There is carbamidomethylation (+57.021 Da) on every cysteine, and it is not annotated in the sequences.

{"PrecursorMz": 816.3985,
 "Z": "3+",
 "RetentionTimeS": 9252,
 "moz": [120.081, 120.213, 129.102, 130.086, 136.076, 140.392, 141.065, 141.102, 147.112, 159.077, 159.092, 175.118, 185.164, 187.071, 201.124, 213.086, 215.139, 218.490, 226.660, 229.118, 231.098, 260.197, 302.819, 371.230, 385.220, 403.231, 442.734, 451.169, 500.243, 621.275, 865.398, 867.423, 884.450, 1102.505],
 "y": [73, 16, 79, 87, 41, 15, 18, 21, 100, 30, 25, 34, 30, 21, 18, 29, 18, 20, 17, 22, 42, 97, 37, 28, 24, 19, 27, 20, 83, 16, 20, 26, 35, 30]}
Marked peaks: y1-H2O (129.10), y1-NH3 (130.09), y1 (147.11), a2 (201.12), int DP (213.09), b2 (229.12), int ET (231.10), y2 (260.20), y3-H2O (371.23), b3 (385.22), b7++ (442.73), b4 (500.24), b14++ (865.40), b7-NH3 (867.42), b7 (884.45)
Likeliest peptide: LDRDIRDPMELMDEVETELK 90%
Molecular formula: C102H171N27O38S2
Theoretical neutral mass: 2446.1720 Da
Bond coverage: 7 of 19
Protein's organism: Proteus mirabilis
Precursor neutral mass: 2446.174 Da
Stretches of unproven order: L1-D2, I5-D7, P8-E14, V15-E18

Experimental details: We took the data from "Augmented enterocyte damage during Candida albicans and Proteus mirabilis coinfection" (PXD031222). The study's record names Candida albicans and Proteus mirabilis HI4320. Recorded for this sample: strain: HI4320; medium: KBM cell culture medium; treatment: none (unconditioned medium); time: 5 h. The sample was digested using trypsin. The mass spectrometer was Q Exactive HF.